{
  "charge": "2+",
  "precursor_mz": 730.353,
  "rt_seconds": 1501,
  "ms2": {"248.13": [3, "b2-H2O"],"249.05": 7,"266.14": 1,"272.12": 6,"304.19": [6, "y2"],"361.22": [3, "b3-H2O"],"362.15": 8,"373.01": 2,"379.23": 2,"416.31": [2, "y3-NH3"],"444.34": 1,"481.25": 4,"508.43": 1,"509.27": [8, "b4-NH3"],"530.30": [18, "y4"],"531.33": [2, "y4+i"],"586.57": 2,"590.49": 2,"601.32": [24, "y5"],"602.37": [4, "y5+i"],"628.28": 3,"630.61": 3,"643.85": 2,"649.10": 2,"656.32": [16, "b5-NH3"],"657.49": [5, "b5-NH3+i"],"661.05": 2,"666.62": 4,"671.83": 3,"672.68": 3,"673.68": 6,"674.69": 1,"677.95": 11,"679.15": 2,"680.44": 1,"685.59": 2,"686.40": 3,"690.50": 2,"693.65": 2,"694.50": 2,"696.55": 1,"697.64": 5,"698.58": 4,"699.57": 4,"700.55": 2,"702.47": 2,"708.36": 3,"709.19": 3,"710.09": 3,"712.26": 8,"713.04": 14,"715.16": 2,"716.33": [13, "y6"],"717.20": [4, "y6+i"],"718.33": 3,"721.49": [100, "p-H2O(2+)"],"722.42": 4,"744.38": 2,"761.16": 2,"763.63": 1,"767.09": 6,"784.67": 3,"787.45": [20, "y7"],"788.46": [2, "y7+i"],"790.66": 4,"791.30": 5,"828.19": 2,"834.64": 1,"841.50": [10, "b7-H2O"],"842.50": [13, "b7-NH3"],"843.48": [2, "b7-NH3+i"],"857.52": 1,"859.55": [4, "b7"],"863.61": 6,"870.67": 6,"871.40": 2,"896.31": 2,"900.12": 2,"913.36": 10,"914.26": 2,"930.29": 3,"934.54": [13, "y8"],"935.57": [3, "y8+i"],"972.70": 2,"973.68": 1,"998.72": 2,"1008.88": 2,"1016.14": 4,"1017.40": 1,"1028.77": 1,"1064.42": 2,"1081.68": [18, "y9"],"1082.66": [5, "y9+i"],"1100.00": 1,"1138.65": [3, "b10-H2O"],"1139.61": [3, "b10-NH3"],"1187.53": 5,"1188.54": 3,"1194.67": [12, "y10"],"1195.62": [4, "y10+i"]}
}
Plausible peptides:
1. QHIFFADAPEER: 99%
PTMs: none
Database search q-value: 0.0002
Protein's organism: Trypanosoma brucei
Neutral mass: 1458.691 Da

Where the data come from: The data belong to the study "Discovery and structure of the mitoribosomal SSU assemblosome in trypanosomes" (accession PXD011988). The sample was sourced from Trypanosoma brucei brucei TREU927. Recorded for this sample: strain: TREU927; material: affinity-purified mitoribosomal small subunit assembly intermediate. Protein cleavage by trypsin. Measured on LTQ Orbitrap Elite. The fragment scans are low resolution (about ±0.5 m/z).